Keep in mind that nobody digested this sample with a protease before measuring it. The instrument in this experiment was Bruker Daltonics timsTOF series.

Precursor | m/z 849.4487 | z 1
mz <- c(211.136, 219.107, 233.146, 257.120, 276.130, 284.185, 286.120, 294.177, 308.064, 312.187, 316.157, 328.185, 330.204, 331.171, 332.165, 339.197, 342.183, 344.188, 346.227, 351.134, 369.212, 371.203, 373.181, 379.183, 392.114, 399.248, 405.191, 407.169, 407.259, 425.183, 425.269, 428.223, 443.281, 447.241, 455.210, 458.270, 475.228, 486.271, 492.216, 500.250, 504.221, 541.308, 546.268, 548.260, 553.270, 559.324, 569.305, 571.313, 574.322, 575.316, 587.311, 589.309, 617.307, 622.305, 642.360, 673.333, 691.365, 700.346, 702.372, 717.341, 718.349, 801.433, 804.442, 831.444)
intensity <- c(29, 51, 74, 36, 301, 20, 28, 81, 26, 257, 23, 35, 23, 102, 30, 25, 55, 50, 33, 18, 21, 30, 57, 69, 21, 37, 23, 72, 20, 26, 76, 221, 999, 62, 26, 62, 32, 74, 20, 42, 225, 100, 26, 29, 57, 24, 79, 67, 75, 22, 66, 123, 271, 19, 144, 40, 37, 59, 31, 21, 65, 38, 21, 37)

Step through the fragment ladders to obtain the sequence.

The precursor is at m/z 849.4487, its charge is 1+, and its neutral mass is 848.441 Da.

With water plus a proton (19.018) as the starting point, the y ladder from the C-terminus reads:
y2 233.146: +214.128 = possibly L/I + T
y3 346.227: +113.081 = L/I
y4 443.281: +97.054 = P
y5 574.322: +131.041 = M
y 702.372: +128.050 = possibly Q, or A + G
From the last y ion to the whole peptide (MH+): 147.08 = F

b ions read from the N-terminal end; the starting point is a proton (1.007):
b2 219.107: +218.100 = possibly A + F
b3 276.130: +57.023 = G
b4 407.169: +131.039 = M
b5 504.221: +97.052 = P
b6 617.307: +113.086 = L/I
b7 718.349: +101.042 = T
Remainder from the last b ion to MH+ minus water: 113.09 = L/I

Between the cleavages of b 219.107 and y 702.372, by the precursor mass: 71.02 = A

Calculated mass 848.447 Da; matched peptide FAGMPITL. The ladders do not distinguish L from I.

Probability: 98%
Interpreted peaks: y4 at 443.28; b3 at 276.13; b6 at 617.31; int(PIT) at 312.19; b5 at 504.22; a6 at 589.31; int(PIT-H2O) at 294.18; y4-H2O at 425.27; y5 at 574.32; y2 at 233.15; b4 at 407.17; b7 at 718.35; b7-H2O at 700.35; int(MPI) at 342.18; b2 at 219.11; y3 at 346.23; y7 at 702.37; int(GMP) at 286.12; y5 iso1 at 575.32